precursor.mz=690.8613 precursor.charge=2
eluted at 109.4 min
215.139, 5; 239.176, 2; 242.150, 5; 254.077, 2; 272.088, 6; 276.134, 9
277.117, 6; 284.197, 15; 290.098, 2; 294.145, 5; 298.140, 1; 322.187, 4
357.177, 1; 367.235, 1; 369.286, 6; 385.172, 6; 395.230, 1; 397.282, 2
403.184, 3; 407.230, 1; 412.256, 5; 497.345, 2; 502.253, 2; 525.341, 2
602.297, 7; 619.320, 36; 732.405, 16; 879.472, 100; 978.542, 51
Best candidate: DSSLVFIPAEFR (99%)
Elemental formula: C64H97N15O19 | Calculated monoisotopic mass: 1379.7085 Da | Precursor mass error: -0.3 ppm | Intensity explained: 79% | Bond coverage: 6 of 11 | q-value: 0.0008 | From protein: Collagen alpha-3(VI) chain (COL6A3, P12111) | Precursor neutral mass: 1379.708 Da | Order not shown by the fragments: D1-S3, P8-E10, F11-R12
What each peak is: 272.088 b3-H2O, 277.117 internal-EF, 290.098 b3, 298.140 internal-PAE, 322.187 y2, 385.172 b4-H2O, 403.184 b4, 502.253 b5, 602.297 y5-NH3, 619.320 y5, 732.405 y6, 879.472 y7, 978.542 y8

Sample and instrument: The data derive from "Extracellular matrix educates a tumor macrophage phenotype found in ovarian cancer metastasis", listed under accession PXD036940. Source organism: Homo sapiens. The sample: clinical group: ovarian cancer metastasis; extract: ECM enrichment, urea solubilization, trypsin digest. Proteolytic enzyme: trypsin. Instrument for these spectra: Q Exactive.